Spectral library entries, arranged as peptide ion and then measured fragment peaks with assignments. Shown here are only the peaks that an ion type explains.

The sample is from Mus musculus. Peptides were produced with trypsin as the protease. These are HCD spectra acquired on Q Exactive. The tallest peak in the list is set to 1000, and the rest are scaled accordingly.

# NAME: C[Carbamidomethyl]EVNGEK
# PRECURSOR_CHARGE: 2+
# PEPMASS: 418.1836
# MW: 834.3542
mass/charge, rel. int., label
72.082, 591, Imm-V
84.045, 190, Imm-E-H2O
84.082, 681, Imm-K-NH3
87.056, 67, Imm-N
101.108, 79, Imm-K
102.056, 178, Imm-E
129.103, 1000, y1-H2O
130.087, 497, y1-NH3
133.043, 788, a1
147.113, 977, y1
172.071, 62, internal NG
214.119, 69, internal VN
258.145, 116, y2-H2O
262.086, 774, a2
271.141, 42, internal VNG
272.071, 90, b2-H2O
276.155, 99, y2
290.081, 692, b2
301.115, 69, internal NGE
333.177, 386, y3
389.150, 154, b3
409.177, 563, precursor-H2O++
409.673, 312, precursor-NH3++
430.194, 155, y4-NH3
447.221, 627, y4
528.277, 57, y5-H2O
529.268, 93, y5-NH3
546.289, 833, y5
657.319, 79, y6-H2O
675.332, 124, y6
Chance of being right: 99%

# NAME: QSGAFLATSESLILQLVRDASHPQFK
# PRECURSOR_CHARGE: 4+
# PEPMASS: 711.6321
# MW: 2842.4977
mass/charge, rel. int., label
198.087, 43, b2-H2O
199.071, 133, b2-NH3
216.098, 109, b2
217.082, 108, internal SE
226.118, 84, internal PQ
233.165, 135, internal FL-CO
261.160, 81, internal FL
276.135, 80, internal QF
286.104, 78, internal SES-H2O
294.181, 88, y2
304.114, 50, internal SES
326.146, 67, b4-H2O
327.130, 457, b4-NH3
344.157, 50, b4
363.167, 63, internal SGAF
373.187, 58, internal PQF
473.214, 189, b5-H2O
474.199, 369, b5-NH3
491.225, 109, b5
502.268, 47, y4-NH3
519.293, 792, y4
543.279, 71, y9++
551.317, 41, y14+++
586.299, 294, b6-H2O
587.288, 213, b6-NH3
592.812, 108, y10++
604.310, 154, b6
618.020, 38, y16+++
649.354, 130, y11++
656.354, 59, y5
657.336, 260, b7-H2O
675.346, 115, b7
690.045, 53, y18+++
704.872, 71, y12-NH3++
707.380, 40, precursor-NH3++++
713.384, 402, y12++
723.726, 76, y19+++
743.384, 71, y6
747.407, 39, y20+++
758.382, 114, b8-H2O
761.416, 54, y13-NH3++
769.926, 879, y13++
776.396, 44, b8
814.420, 69, y7
817.457, 43, y14-H2O++
817.960, 63, y14-NH3++
826.468, 984, y14++
845.416, 72, b9-H2O
883.011, 434, y15++
917.520, 64, y16-H2O++
918.017, 104, y16-NH3++
926.526, 1000, y16++
929.449, 47, y8
974.458, 57, b10-H2O
982.042, 71, y17-H2O++
982.544, 101, y17-H2O++ M+1
991.048, 450, y17++
1025.565, 85, y18-H2O++
1034.566, 668, y18++
1061.491, 136, b11-H2O
1076.085, 69, y19-H2O++
1085.089, 469, y19++
1111.604, 85, y20-H2O++
1120.607, 352, y20++
1174.576, 74, b12-H2O
1177.149, 54, y21++
Chance of being right: 99%

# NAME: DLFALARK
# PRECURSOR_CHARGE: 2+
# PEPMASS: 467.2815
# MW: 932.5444
mass/charge, rel. int., label
84.082, 186, Imm-K-NH3
86.097, 982, Imm-L/I
120.081, 770, Imm-F
129.103, 169, y1-H2O
130.087, 38, y1-NH3
147.113, 167, y1
157.134, 132, internal AL-CO
185.129, 26, internal AL
191.118, 39, internal FA-CO
201.124, 1000, a2
219.112, 82, internal FA
229.119, 314, b2
261.159, 39, internal LF
353.225, 419, y6++
374.250, 157, y3
376.185, 162, b3
409.767, 32, y7++
447.224, 32, b4
487.335, 373, y4
558.374, 533, y5
705.446, 283, y6
Chance of being right: 99%

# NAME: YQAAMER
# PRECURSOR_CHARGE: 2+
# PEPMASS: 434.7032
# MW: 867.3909
mass/charge, rel. int., label
84.045, 14, Imm-E-H2O
102.056, 16, Imm-E
104.053, 27, Imm-M
136.076, 1000, Imm-Y
175.119, 88, y1
275.103, 51, b2-NH3
287.136, 15, y2-NH3
292.130, 148, b2
304.161, 26, y2
344.166, 93, y6-H2O++
363.168, 15, b3
417.182, 32, b4-NH3
418.176, 30, y3-NH3
506.237, 70, y4
577.278, 321, y5
688.310, 44, y6-NH3
705.341, 12, y6
Chance of being right: 99%

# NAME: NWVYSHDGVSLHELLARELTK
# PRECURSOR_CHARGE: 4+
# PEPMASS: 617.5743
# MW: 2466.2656
mass/charge, rel. int., label
201.124, 38, internal SL
225.099, 104, internal SH
235.145, 195, internal VY-CO
248.161, 118, y2
253.094, 60, internal HD
258.162, 98, internal WV-CO
263.140, 60, internal VY
273.135, 1000, a2
283.119, 100, b2-H2O
284.103, 160, b2-NH3
286.154, 38, internal WV
301.130, 309, b2
340.125, 44, internal SHD
400.199, 154, b3
403.904, 49, y10+++
472.303, 51, y8++
503.189, 45, internal YSHD
536.820, 62, y9++
605.355, 187, y10++
606.668, 441, y16+++
613.317, 187, precursor-NH3++++
613.570, 108, precursor-NH3++++ M+1
635.678, 452, y17+++
661.895, 59, y11++
690.034, 780, y18+++
705.411, 195, y12++
723.056, 796, y19+++
783.456, 369, y14++
785.084, 57, y20+++
830.510, 195, y7
840.969, 486, y15++
943.597, 231, y8
953.016, 324, y17++
1034.556, 105, y18++
1035.049, 146, y18++ M+1
1072.636, 167, y9
1209.696, 63, y10
Chance of being right: 99%